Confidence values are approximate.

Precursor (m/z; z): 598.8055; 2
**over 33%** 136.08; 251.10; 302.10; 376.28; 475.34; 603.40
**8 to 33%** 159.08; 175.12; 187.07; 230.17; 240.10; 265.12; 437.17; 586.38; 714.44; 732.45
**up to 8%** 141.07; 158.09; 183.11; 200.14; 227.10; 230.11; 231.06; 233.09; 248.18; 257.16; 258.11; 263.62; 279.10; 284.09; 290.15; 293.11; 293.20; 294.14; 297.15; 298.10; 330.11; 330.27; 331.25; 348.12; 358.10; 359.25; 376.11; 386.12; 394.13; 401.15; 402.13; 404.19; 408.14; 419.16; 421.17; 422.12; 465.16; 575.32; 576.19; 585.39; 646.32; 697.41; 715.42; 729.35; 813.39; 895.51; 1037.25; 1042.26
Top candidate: ADDYEQVK[TMT6plex]
How sure: very strong
Molecular formula: C49[13C]4H82N11[15N]O19 | Share of listed intensity explained: 84% | Backbone bonds with an ion: 6 of 7 | Protein: V-type proton ATPase subunit d 1 (Atp6v0d1, P51863) | Taxon: Mus musculus | Observed mass: 1195.596 Da
Peak assignments: imm(Y) = 136.08, a2 = 159.08, b2 = 187.07, EQ-CO internal = 230.11, cleaved tag = 230.17, DD internal = 231.06, EQ-H2O internal = 240.10, DY-CO internal = 251.10, EQ internal = 258.11, YE-CO internal = 265.12, DY internal = 279.10, b3-H2O = 284.09, YE internal = 293.11, b3 = 302.10, y1-NH3 = 359.25, y1 = 376.28, DDY internal = 394.13, DYE internal = 408.14, YEQ internal = 421.17, a4 = 437.17, b4 = 465.16, y2 = 475.34, b5-H2O = 576.19, y3-H2O = 585.39, y3-NH3 = 586.38, y3 = 603.40, y4-H2O = 714.44, y4-NH3 = 715.42, y4 = 732.45, y5 = 895.51

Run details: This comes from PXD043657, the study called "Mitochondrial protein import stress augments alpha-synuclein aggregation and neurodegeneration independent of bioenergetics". The biological material was derived from Mus musculus. The sample: material: spinal cord, Triton X-100 insoluble fraction; extract: 0.5% Triton X-100 insoluble fraction. The enzyme used for digestion was trypsin. The instrument used was Orbitrap Fusion Lumos.